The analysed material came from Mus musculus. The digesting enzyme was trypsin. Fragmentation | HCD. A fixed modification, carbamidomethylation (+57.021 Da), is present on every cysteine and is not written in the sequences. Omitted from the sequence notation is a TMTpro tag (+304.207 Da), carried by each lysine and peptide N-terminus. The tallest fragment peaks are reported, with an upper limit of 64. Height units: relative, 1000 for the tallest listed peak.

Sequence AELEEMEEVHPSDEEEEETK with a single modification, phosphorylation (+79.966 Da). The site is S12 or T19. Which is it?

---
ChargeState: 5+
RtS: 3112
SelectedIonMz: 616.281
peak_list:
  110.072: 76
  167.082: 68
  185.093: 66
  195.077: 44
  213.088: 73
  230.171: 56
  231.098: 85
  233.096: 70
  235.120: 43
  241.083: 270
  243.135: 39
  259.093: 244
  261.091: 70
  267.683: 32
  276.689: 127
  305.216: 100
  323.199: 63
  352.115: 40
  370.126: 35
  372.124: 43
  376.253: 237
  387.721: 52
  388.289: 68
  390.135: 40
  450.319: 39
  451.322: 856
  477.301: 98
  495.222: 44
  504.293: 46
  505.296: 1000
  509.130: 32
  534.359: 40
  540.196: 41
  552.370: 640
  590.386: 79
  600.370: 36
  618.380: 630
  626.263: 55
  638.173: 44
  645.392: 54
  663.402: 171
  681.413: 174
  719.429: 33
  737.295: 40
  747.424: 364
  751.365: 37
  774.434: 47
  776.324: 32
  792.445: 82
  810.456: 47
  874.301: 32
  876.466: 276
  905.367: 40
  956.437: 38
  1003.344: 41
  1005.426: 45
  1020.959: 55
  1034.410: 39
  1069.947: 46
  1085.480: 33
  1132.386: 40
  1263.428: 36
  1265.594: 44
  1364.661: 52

The location is S12: AELEEMEEVHPS[Phospho]DEEEEETK. On the basis of y2 2+ at 276.689, y2 at 552.370 and y3 at 681.413, the site that fits is S12, not T19.

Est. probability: 99%
Ions assigned: immonium H (110.072), internal ET-H2O (213.088), internal ET (231.098), internal EM-CO (233.096), internal HP (235.120), internal EE-H2O (241.083), internal EL (243.135), internal EE (259.093), internal EM (261.091), y2-H2O 2+ (267.683), y2 2+ (276.689), cleaved tag (305.216), internal EEM-H2O (372.124), b1 (376.253), internal EEM (390.135), y1 (451.322), a2 (477.301), internal EEVH (495.222), b2 (505.296), internal PS[Phospho]DE (509.130), y2-H2O (534.359), y2 (552.370), a3 (590.386), b3-H2O (600.370), b3 (618.380), internal PS[Phospho]DEE (638.173), y3-H2O (663.402), y3 (681.413), a4 (719.429), b4 (747.424), b10 2+ (751.365), y4-H2O (792.445), y4 (810.456), b5 (876.466), b14-H3PO4 2+ (956.437), b14 2+ (1005.426), b15-H3PO4 2+ (1020.959), b15 2+ (1069.947), b16-H3PO4 2+ (1085.480), b8 (1265.594), b9 (1364.661)